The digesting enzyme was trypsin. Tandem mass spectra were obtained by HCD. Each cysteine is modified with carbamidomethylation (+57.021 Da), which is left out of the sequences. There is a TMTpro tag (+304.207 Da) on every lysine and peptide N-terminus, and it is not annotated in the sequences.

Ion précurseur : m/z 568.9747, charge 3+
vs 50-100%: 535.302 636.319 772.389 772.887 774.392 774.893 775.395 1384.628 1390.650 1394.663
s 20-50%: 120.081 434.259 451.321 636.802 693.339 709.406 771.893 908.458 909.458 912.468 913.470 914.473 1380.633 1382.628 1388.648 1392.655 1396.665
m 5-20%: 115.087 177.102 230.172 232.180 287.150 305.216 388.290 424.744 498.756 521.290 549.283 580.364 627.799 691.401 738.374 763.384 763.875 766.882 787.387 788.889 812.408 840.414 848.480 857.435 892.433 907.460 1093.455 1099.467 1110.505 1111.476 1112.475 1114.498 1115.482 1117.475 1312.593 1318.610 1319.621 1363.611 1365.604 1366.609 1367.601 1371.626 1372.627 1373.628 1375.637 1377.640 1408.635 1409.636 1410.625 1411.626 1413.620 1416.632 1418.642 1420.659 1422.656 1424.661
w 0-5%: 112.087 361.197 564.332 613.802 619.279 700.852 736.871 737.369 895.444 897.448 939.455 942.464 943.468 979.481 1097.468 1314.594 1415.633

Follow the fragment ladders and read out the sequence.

Precursor m/z 568.9747, charge 3+, neutral mass 1703.902 Da.

Start at 19.018 (water plus a proton) and follow the y series from the C-terminus:
y1 451.321: +432.303 = K(+304.21)
y2 580.364: +129.043 = E
y3 709.406: +129.042 = E
Step from the final y ion to the whole peptide (MH+): 995.50 = an unread stretch

In the b series, reading runs from the N-terminus and begins at a proton (1.007):
b1 434.259: +433.252 = E with the terminal +304.21
b2 521.290: +87.031 = S
b3 636.319: +115.029 = D
b4 693.339: +57.020 = G
b5 840.414: +147.075 = F

b 840.414 plus y 709.406 differs from the neutral mass plus two protons by 156.10 = R

The matched peptide is ESDGFREEK, calculated mass 1703.898 Da.

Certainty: very high, 99%
Ion assignments: {"imm. R-NH3": 112.087, "imm. F": 120.081, "tag ion": 305.216, "GFR internal": 361.197, "y4-NH3++": 424.744, "b1": 434.259, "y1": 451.321, "b6++": 498.756, "b2": 521.290, "y6++": 535.302, "y2": 580.364, "b8++": 627.799, "b3": 636.319, "y3-H2O": 691.401, "b4": 693.339, "y3": 709.406, "a5": 812.408, "b5": 840.414, "y4-NH3": 848.480, "b6-NH3": 979.481}